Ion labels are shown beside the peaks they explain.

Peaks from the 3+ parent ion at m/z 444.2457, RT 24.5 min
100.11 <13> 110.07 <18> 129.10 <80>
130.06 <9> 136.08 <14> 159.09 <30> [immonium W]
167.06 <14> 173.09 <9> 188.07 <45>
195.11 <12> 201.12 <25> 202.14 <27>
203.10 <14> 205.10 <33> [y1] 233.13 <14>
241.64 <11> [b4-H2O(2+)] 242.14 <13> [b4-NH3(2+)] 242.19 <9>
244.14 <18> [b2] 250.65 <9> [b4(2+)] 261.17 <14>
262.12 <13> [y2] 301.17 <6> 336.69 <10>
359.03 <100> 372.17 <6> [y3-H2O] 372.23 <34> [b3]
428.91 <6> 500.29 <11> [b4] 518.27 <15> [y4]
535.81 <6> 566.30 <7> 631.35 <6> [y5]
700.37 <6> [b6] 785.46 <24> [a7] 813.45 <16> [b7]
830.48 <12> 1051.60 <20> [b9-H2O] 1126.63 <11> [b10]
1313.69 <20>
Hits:
#1 RSKQEALKQGW (confidence 99%)
Modified residues: none
Error: -0.0 ppm
Matched intensity: 36%
Source protein: Unconventional myosin-X (MYO10, Q9HD67)
Protein positions: 1208-1218
Organism: Homo sapiens

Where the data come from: The material is from Homo sapiens. Recorded for this sample: material: ovarian tumor tissue; clinical group: high-grade serous ovarian carcinoma; extract: MHC class I immunoprecipitated peptides (W6/32). The peptides were measured without protease digestion. What were the spectra measured on? Q Exactive HF.